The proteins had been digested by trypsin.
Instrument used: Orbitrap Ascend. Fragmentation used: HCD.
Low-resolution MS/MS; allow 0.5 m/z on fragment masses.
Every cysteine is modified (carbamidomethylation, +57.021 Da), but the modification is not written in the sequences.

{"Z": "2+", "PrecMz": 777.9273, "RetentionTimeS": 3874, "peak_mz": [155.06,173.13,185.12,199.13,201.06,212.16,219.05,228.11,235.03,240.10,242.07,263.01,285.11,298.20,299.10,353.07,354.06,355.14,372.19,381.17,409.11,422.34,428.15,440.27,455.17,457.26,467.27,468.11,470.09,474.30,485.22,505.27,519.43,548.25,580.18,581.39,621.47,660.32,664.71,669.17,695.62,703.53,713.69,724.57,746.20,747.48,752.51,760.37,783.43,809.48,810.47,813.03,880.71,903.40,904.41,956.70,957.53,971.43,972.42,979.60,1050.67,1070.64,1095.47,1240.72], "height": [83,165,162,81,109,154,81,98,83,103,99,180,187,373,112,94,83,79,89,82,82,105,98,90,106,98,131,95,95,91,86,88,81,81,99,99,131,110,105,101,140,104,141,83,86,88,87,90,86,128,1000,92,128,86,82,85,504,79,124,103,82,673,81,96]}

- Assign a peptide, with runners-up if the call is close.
  SINGILFPGGSVDLR[Label:13C(6)15N(4)] [near certain]

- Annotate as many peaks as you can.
  173.13: a2
185.12: y1
201.06: b2
298.20: y2
372.19: b4
457.26: a5
467.27: b5-H2O
485.22: b5
810.47: y8
957.53: y9
1070.64: y10
1240.72: y12